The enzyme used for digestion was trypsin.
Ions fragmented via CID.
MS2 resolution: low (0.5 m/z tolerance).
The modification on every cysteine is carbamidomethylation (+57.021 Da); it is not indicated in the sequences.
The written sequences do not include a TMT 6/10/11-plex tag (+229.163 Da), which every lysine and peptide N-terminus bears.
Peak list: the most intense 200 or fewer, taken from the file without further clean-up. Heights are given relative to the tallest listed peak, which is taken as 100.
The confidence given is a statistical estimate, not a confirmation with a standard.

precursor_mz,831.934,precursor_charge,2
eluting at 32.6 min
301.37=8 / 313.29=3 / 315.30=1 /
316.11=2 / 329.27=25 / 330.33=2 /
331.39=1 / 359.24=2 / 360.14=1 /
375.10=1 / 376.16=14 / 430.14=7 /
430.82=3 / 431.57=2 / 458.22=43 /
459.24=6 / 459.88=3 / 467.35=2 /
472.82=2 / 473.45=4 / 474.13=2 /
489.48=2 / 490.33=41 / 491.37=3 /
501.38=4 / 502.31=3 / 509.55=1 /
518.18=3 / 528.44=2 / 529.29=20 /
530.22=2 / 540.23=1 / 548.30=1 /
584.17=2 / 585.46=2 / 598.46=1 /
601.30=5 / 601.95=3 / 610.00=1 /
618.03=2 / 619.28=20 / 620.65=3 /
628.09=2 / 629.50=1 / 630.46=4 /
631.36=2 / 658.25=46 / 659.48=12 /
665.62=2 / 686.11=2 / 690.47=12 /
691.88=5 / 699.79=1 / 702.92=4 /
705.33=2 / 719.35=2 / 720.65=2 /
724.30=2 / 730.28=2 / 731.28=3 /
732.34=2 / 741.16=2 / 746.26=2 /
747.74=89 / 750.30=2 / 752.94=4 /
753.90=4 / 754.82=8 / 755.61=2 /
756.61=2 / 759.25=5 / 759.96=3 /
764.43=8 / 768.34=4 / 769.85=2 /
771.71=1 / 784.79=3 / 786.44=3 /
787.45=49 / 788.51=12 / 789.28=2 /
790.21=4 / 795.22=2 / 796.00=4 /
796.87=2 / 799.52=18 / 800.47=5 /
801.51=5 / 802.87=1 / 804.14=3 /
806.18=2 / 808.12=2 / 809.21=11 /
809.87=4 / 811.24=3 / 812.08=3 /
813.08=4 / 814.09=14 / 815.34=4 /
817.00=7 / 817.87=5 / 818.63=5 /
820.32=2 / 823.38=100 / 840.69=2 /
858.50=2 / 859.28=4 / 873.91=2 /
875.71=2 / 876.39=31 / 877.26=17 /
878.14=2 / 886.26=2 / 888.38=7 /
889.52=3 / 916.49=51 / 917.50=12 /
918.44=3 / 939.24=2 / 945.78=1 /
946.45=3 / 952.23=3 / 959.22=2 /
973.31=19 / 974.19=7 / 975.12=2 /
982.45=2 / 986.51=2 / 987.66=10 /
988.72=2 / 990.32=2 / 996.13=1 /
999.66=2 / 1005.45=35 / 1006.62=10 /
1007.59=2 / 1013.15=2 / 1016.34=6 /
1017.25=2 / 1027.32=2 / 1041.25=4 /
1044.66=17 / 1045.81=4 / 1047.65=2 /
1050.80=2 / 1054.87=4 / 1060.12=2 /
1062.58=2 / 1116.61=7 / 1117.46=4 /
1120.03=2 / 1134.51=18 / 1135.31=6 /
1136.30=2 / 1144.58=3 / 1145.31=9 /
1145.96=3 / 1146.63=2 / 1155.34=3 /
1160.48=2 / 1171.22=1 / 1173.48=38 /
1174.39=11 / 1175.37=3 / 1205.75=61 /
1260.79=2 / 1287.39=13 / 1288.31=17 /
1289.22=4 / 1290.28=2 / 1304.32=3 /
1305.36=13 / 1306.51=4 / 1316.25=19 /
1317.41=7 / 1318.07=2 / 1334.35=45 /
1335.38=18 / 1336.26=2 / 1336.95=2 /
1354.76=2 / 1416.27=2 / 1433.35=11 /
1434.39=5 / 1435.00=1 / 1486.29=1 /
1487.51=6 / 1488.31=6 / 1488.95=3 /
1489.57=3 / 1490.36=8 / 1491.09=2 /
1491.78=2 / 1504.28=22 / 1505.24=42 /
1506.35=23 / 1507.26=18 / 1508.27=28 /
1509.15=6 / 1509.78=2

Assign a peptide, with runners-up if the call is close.
VEAEEEGAENK [very strong, 99%]

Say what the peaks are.
y1 at 376.16, y2 at 490.33, y3 at 619.28, y4 at 690.47, y6 at 876.39, y7 at 1005.45, y8 at 1134.51, y9 at 1205.75, y10 at 1334.35, b1 at 329.27, b2 at 458.22, b3 at 529.29, b4 at 658.25, b5 at 787.45, b6 at 916.49, b7 at 973.31, b8 at 1044.66, b9 at 1173.48, b10 at 1287.39, y3-H2O at 601.30, a3 at 501.38, b2 M+1 at 459.24, y2 M+1 at 491.37, b3 M+1 at 530.22, b5 M+1 at 788.51, y6 M+1 at 877.26, b6 M+1 at 917.50, b7 M+1 at 974.19, y7 M+1 at 1006.62, b8 M+1 at 1045.81, y8 M+1 at 1135.31, b9 M+1 at 1174.39, y10 M+1 at 1335.38

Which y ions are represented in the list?
y1, y2, y3, y4, y6, y7, y8, y9 and y10.